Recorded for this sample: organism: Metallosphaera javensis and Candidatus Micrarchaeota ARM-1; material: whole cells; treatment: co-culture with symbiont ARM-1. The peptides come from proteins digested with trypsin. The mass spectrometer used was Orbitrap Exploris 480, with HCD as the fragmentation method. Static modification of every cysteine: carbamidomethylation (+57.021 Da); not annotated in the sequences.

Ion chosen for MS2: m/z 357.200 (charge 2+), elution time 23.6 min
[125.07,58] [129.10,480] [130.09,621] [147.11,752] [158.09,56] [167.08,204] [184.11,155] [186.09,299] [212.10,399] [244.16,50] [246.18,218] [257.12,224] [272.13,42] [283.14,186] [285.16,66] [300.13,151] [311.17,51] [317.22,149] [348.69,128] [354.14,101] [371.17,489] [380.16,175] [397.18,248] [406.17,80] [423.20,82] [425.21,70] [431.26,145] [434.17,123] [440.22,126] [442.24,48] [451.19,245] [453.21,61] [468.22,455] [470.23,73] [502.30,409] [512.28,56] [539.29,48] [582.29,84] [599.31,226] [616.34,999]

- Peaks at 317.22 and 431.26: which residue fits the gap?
  Peak-to-peak difference 114.04; matches asparagine (N), residue mass 114.04.

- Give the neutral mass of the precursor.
  712.385 Da = 2 × (m/z − 1.00728).

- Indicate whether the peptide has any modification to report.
  Modifications to report: none.

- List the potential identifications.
    PNANAVK - 0.99

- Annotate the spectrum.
  - 147.11: y1+
- 246.18: y2+
- 317.22: y3+
- 431.26: y4+
- 502.30: y5+
- 616.34: y6+
- 212.10: b2+
- 283.14: b3+
- 397.18: b4+
- 468.22: b5+
- 129.10: y1-H2O+
- 130.09: y1-NH3+
- 599.31: y6-NH3+
- 380.16: b4-NH3+
- 451.19: b5-NH3+
- 184.11: a2+
- 440.22: a5+
- 348.69: parent-NH3++
- 158.09: int(NA-CO)
- 186.09: int(NA)
- 257.12: int(ANA)
- 300.13: int(NAN)
- 371.17: int(NANA)

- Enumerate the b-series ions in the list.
  b2, b3, b4 and b5.

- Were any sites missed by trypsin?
  It has none.

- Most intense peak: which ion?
  It is y6+ at m/z 616.34: the last 6 residues (NANAVK), charge 1+.